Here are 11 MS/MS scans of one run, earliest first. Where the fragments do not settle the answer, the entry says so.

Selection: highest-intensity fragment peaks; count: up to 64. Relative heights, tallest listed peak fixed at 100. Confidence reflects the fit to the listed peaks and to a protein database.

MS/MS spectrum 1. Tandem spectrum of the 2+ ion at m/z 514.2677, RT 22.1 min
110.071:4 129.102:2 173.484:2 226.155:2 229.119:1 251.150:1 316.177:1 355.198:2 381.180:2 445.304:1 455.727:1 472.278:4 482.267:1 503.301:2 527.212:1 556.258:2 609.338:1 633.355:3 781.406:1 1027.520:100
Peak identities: 472.278 [y4], 609.338 [y5 +H], 556.258 [b5], 781.406 [b7 +PK], 455.727 [b8 2+ +E], 229.119 [y2-H2O], 355.198 [b4-CH4SO], 482.267 [precursor-CH4SO 2+], 110.071 [immonium H]
Plausible peptides:
#1 ASM[Oxidation]IHPKEV [90%]
Mods: oxidation on M3 | Protein match: CCR4-NOT transcription complex subunit 10 (CNOT10, Q9H9A5)

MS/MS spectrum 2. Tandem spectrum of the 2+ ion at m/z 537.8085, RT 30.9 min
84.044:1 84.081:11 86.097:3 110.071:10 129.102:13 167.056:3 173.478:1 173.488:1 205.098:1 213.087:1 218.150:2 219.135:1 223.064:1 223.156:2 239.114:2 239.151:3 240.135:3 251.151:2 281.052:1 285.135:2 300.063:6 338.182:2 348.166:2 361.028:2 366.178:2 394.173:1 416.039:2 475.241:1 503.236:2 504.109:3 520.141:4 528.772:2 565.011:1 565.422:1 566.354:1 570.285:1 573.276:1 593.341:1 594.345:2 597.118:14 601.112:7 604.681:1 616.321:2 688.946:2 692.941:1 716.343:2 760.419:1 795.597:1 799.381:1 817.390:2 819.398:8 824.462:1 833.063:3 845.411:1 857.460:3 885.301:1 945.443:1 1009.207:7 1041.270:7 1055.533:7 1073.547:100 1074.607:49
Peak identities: 218.150 [y2 +KA], 824.462 [y7], 251.151 [b2 +HL], 366.178 [b3 +D], 503.236 [b4 +H], 616.321 [b5 +I], 857.460 [b7 +IQ], 348.166 [b3-H2O], 223.156 [a2], 338.182 [a3], 475.241 [a4], 1074.607 [precursor], 84.044 [immonium Q-NH3], 84.081 [immonium K-NH3], 86.097 [immonium L/I], 110.071 [immonium H]
Plausible peptides:
#1 HLDHIIQKA [90%]
Mods: none | Protein match: Rapamycin-insensitive companion of mTOR (RICTOR, Q6R327)

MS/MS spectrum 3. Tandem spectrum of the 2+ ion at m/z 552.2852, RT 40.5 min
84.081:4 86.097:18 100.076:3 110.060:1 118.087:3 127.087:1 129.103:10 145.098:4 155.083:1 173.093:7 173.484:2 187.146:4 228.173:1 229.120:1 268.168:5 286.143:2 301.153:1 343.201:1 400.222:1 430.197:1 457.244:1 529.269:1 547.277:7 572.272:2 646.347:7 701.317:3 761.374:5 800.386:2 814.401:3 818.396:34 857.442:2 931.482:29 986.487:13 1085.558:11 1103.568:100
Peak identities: 118.087 [y1 +V], 547.277 [y5], 646.347 [y6 +V], 761.374 [y7 +D], 818.396 [y8 +G], 931.482 [y9 +I], 173.093 [b2 +AT], 343.201 [b4 +IG], 857.442 [b9], 986.487 [b10 +E], 100.076 [y1-H2O], 229.120 [y2-H2O], 529.269 [y5-H2O], 800.386 [y8-H2O], 457.244 [y9-H2O 2+], 155.083 [b2-H2O], 268.168 [b3-H2O], 145.098 [a2], 1103.568 [precursor], 228.173 [int VK], 286.143 [int IGD], 301.153 [int KGD], 400.222 [int GDVK], 430.197 [int KGDE], 84.081 [immonium K-NH3], 86.097 [immonium L/I]
Plausible peptides:
#1 ATIGDVKGDEV [99%]
Mods: none | Protein match: Sex comb on midleg-like protein 2 (SCML2, Q9UQR0)

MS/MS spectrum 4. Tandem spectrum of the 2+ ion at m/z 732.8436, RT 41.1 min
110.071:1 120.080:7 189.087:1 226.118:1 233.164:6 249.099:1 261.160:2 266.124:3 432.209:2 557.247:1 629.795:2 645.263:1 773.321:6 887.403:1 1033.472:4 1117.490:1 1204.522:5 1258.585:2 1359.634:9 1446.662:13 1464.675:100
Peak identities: 432.209 [y4], 1117.490 [y9], 1204.522 [y10 +S], 261.160 [b2 +FL], 1033.472 [b8], 1258.585 [b10 +PQ], 629.795 [b10 2+], 1359.634 [b11 +T], 189.087 [y2-H2O], 887.403 [b7-H2O], 233.164 [a2], 1464.675 [precursor], 557.247 [int YQHQ], 110.071 [immonium H], 120.080 [immonium F]
Plausible peptides:
#1 FLSEYQHQPQTS [90%]
Mods: none | Protein match: Protein HEXIM1 (HEXIM1, O94992)

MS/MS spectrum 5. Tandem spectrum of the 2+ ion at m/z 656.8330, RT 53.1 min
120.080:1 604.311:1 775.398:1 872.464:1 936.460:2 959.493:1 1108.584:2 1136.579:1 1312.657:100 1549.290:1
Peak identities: 936.460 [b7], 1136.579 [b9 +SL], 604.311 [b10 2+ +A], 872.464 [b7-CH4SO], 959.493 [b8-CH4SO], 1108.584 [a9], 1312.657 [precursor], 120.080 [immonium F]
Plausible peptides:
#1 RM[Oxidation]KEFLDSLAS [90%]
Mods: oxidation on M2 | Protein match: Transcriptional regulator QRICH1 (QRICH1, Q2TAL8)

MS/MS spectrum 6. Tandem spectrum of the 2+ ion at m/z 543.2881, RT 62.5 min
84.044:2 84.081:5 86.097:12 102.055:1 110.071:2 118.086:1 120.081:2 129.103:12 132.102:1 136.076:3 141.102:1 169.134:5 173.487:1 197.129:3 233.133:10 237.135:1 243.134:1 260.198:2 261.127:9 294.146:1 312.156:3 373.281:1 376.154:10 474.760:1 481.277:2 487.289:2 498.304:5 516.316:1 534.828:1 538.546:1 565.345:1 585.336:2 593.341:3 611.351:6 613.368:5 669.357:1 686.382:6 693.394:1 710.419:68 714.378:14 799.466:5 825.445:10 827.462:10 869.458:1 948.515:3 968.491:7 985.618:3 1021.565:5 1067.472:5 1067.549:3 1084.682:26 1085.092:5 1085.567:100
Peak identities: 118.086 [y1 +V], 516.316 [y4 +RIE], 613.368 [y5 +P], 710.419 [y6 +P], 825.445 [y7 +D], 261.127 [b2 +M[Oxidation]L], 376.154 [b3 +D], 968.491 [b8], 498.304 [y4-H2O], 693.394 [y6-NH3], 197.129 [b2-CH4SO], 312.156 [b3-CH4SO], 233.133 [a2], 1085.567 [precursor], 593.341 [int PPRIE], 84.044 [immonium E-H2O], 86.097 [immonium L/I], 102.055 [immonium E]
Plausible peptides:
#1 M[Oxidation]LDPPRIEV [99%]
Mods: oxidation on M1 | Protein match: Sarcoplasmic/endoplasmic reticulum calcium ATPase 2 (ATP2A2, P16615)
Probable co-eluting peptide: RLLDSEIKI, 2+, precursor 543.83. Ions: 132.102 [y1], 260.198 [y2], 373.281 [y3], 585.336 [b5], 714.378 [b6], 827.462 [b7]

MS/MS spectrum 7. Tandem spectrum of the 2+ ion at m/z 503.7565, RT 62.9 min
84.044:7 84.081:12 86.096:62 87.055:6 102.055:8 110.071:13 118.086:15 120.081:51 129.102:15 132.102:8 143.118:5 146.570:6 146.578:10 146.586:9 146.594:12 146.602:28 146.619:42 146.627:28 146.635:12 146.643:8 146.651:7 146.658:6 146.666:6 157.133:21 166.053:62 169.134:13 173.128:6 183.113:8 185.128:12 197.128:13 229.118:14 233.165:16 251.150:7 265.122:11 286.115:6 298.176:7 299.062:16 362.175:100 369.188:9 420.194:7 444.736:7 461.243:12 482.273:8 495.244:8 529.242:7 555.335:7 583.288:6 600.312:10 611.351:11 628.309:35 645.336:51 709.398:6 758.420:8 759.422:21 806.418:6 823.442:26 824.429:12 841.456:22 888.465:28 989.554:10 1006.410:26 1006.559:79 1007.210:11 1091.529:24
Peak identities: 166.053 [y1 +M[Oxidation]], 265.122 [y2 +V], 362.175 [y3 +P], 461.243 [y4 +V], 645.336 [b6], 841.456 [b8 +PV], 102.055 [y1-CH4SO], 298.176 [y3-CH4SO], 529.242 [b5-NH3], 628.309 [b6-NH3], 823.442 [b8-H2O], 824.429 [b8-NH3], 233.165 [a2], 495.244 [precursor-NH3 2+], 169.134 [int VP-CO], 197.128 [int VP], 286.115 [int NGN], 86.096 [immonium L/I], 87.055 [immonium N], 120.081 [immonium F]
Plausible peptides:
#1 FLNGNVPVM[Oxidation] [99%]
Mods: oxidation on M9 | Protein match: SH3 domain-binding protein 4 (SH3BP4, Q9P0V3)

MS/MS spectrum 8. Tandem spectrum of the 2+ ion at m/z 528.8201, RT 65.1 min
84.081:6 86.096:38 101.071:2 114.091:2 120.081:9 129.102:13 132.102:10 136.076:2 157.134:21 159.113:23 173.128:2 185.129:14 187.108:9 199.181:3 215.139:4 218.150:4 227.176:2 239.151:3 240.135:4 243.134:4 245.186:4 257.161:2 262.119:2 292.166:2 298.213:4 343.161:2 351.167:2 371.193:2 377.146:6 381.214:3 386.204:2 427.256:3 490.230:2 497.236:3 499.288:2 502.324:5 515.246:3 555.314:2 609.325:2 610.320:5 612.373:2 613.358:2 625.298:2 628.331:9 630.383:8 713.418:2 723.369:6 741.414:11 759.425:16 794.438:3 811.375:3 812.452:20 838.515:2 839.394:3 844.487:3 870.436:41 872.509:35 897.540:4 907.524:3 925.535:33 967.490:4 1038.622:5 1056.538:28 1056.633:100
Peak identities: 132.102 [y1 +L], 245.186 [y2 +L], 502.324 [y4 +KE], 630.383 [y5 +Q], 759.425 [y6 +E], 872.509 [y7 +L], 185.129 [b2 +AL], 298.213 [b3 +L], 427.256 [b4 +E], 555.314 [b5 +Q], 812.452 [b7 +KE], 925.535 [b8 +L], 114.091 [y1-H2O], 227.176 [y2-H2O], 612.373 [y5-H2O], 613.358 [y5-NH3], 741.414 [y6-H2O], 794.438 [b7-H2O], 907.524 [b8-H2O], 157.134 [a2], 897.540 [a8], 1056.633 [precursor], 215.139 [int LE-CO], 243.134 [int LE], 257.161 [int QK], 371.193 [int LEQ], 386.204 [int EQK], 499.288 [int LEQK], 515.246 [int EQKE], 84.081 [immonium K-NH3], 86.096 [immonium L/I], 101.071 [immonium Q]
Plausible peptides:
#1 ALLEQKELL [99%]
Mods: none | Protein match: Nuclear pore complex protein Nup85 (NUP85, Q9BW27)

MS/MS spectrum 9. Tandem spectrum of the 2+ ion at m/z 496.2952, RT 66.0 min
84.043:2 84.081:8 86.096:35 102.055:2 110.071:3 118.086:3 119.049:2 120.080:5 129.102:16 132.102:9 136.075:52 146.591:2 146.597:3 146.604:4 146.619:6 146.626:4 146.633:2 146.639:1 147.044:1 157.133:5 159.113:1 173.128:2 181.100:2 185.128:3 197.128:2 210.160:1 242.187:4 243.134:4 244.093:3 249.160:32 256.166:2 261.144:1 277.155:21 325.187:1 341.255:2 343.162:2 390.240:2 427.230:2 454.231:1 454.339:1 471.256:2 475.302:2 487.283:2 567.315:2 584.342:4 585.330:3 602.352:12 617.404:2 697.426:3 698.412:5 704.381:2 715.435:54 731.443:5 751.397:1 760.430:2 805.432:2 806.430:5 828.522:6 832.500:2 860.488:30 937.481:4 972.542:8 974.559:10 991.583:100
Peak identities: 132.102 [y1 +I], 261.144 [y2 +E], 602.352 [y5 +KVN], 715.435 [y6 +L], 828.522 [y7 +L], 277.155 [b2 +YL], 390.240 [b3 +L], 617.404 [b5 +KV], 731.443 [b6 +N], 860.488 [b7 +E], 243.134 [y2-H2O], 584.342 [y5-H2O], 585.330 [y5-NH3], 697.426 [y6-H2O], 698.412 [y6-NH3], 249.160 [a2], 991.583 [precursor], 242.187 [int LK], 244.093 [int NE], 341.255 [int LKV], 343.162 [int VNE], 454.339 [int LLKV], 471.256 [int KVNE], 84.043 [immonium E-H2O], 84.081 [immonium K-NH3], 86.096 [immonium L/I], 102.055 [immonium E], 136.075 [immonium Y]
Plausible peptides:
#1 YLLKVNEI [60%]
#2 YLIKVNEI [35%]

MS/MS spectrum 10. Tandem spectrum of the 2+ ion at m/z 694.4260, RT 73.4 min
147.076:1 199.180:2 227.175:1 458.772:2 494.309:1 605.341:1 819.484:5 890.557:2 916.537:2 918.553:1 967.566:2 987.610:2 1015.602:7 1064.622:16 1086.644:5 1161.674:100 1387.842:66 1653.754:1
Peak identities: 147.076 [y2 +AG], 967.566 [y11], 1064.622 [y12 +P], 1161.674 [y13 +P], 227.175 [b2 +LL], 199.180 [a2], 1387.842 [precursor]
Plausible peptides:
#1 LLPPAIRGPGLGVAG [90%]
Mods: none | Protein match: Malectin (MLEC, Q14165)

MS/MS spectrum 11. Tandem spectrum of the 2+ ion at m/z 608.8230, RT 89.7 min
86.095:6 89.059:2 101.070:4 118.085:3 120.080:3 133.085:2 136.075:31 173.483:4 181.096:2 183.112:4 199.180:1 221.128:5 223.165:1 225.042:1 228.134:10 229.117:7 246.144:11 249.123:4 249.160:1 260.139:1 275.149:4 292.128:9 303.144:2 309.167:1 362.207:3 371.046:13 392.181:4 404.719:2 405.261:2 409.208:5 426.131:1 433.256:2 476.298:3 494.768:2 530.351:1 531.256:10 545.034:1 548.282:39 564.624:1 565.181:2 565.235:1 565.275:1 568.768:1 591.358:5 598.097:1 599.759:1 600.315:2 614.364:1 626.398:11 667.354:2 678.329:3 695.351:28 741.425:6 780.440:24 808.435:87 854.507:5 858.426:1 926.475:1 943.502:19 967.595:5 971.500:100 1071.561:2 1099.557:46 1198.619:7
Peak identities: 118.085 [y1 +V], 246.144 [y2 +Q], 409.208 [y3 +Y], 433.256 [b3 +RYI], 548.282 [b4 +D], 695.351 [b5 +F], 808.435 [b6 +L], 404.719 [b6 2+], 971.500 [b7 +Y], 1099.557 [b8 +Q], 228.134 [y2-H2O], 229.117 [y2-NH3], 392.181 [y3-NH3], 303.144 [b2-NH3], 531.256 [b4-NH3], 678.329 [b5-NH3], 405.261 [a3], 667.354 [a5], 780.440 [a6], 943.502 [a7], 1071.561 [a8], 292.128 [int YQ], 86.095 [immonium L/I], 101.070 [immonium Q], 120.080 [immonium F], 136.075 [immonium Y]
Plausible peptides:
#1 RYIDFLYQV [99%]
Mods: none

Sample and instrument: Species sampled: Homo sapiens. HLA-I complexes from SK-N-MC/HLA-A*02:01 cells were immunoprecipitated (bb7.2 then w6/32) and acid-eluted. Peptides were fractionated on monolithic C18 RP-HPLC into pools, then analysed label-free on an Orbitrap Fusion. The sample: run type: fraction series; strain: SK-N-MC expressing HLA-A*02:01; material: cells; health: Ewing sarcoma; treatment: untreated; extract: HLA class I peptides (bb7.2 immunoprecipitation); fraction: 3. A protease was not used on the sample before the peptides were measured. Measured on Orbitrap Fusion.